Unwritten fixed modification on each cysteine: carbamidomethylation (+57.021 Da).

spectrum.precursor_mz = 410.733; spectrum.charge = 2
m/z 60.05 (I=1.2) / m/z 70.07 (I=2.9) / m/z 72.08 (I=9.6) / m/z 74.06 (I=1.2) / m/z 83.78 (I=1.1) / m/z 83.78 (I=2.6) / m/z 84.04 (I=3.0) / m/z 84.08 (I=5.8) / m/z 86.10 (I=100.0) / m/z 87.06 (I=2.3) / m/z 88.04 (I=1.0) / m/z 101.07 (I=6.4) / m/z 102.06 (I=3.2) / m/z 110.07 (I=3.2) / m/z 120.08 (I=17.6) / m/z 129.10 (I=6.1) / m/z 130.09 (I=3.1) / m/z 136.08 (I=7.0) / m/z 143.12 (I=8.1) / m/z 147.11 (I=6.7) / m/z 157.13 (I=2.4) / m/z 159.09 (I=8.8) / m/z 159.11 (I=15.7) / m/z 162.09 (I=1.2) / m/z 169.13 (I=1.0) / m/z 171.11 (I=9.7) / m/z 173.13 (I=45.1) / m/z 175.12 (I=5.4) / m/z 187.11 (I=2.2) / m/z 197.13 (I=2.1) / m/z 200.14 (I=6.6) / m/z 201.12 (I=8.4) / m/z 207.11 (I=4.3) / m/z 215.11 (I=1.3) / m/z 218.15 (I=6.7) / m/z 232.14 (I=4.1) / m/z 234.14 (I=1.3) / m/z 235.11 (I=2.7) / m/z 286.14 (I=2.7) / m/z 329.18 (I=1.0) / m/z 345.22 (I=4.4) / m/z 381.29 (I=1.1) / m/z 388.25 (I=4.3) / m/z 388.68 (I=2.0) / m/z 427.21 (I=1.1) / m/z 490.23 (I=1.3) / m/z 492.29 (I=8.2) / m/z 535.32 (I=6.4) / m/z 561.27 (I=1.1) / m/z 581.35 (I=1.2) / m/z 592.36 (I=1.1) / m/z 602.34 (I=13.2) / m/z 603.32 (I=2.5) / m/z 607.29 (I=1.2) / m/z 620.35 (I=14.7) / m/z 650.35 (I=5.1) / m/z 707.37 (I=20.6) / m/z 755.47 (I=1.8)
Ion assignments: 147.11 = y1, 218.15 = y2, 388.25 = y4, 535.32 = y5, 650.35 = y6, 707.37 = y7, 171.11 = b2, 286.14 = b3, 490.23 = b5, 129.10 = y1-18, 130.09 = y1-17, 200.14 = y2-18, 201.12 = y2-17, 143.12 = a2, 84.08 = immonium K-17, 86.10 = immonium L/I, 88.04 = immonium D, 120.08 = immonium F
Peptide: LGDFGLAK, probability 90% / IGDFGLAK, probability 5%
I/L variants: identical fragment masses.
Formula: C38H61N9O11 | Monoisotopic mass: 819.4491 Da | Observed mass: 819.451 Da

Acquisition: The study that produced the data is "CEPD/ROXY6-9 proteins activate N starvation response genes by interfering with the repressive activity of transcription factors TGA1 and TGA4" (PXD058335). The sample derives from Arabidopsis thaliana. Proteins were digested with trypsin. Instrument for these spectra: Q Exactive HF. Fragment peaks have been charge-reduced to 1+ wherever their charge could be determined.